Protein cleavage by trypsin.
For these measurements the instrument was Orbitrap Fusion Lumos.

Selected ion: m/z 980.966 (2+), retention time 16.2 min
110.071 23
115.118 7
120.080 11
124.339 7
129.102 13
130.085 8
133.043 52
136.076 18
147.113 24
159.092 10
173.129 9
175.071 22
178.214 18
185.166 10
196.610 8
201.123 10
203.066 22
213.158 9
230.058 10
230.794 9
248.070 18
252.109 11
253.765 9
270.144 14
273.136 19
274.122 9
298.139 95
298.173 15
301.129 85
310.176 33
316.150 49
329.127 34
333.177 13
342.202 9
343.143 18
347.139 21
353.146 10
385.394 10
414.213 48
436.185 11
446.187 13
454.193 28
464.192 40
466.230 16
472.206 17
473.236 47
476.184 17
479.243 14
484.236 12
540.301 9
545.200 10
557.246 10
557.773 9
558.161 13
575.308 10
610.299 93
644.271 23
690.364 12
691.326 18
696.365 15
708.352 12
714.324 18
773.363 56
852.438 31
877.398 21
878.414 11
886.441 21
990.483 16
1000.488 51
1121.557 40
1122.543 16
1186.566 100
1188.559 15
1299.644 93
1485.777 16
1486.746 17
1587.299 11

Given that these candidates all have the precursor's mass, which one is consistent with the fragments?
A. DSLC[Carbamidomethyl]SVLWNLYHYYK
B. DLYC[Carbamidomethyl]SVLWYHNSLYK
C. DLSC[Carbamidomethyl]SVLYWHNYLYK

Which one? A, DSLC[Carbamidomethyl]SVLWNLYHYYK.

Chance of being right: 0.99
Explained peaks: {"imm H": 110.071, "y(1)-H2O+": 129.102, "y(1)-NH3+": 130.085, "imm C(cam)": 133.043, "imm Y": 136.076, "y(1)+": 147.113, "imm W": 159.092, "internal SL-CO": 173.129, "a(2)+": 175.071, "internal VL-CO": 185.166, "internal SL": 201.123, "b(2)+": 203.066, "internal VL": 213.158, "internal C[Carbamidomethyl]S-H2O": 230.058, "internal C[Carbamidomethyl]S": 248.070, "internal WN-CO": 273.136, "internal LC[Carbamidomethyl]": 274.122, "b(3)-H2O+": 298.139, "internal WN": 301.129, "y(2)+": 310.176, "b(3)+": 316.150, "internal C[Carbamidomethyl]SV-H2O": 329.127, "internal C[Carbamidomethyl]SV": 347.139, "internal LWN": 414.213, "internal YHY": 464.192, "y(3)+": 473.236, "b(4)+": 476.184, "b(5)-H2O+": 545.200, "y(4)+": 610.299, "b(6)-H2O+": 644.271, "y(5)+": 773.363, "y(6)+": 886.441, "y(7)+": 1000.488, "y(8)+": 1186.566, "b(10)+": 1188.559, "y(9)+": 1299.644, "y(11)+": 1485.777}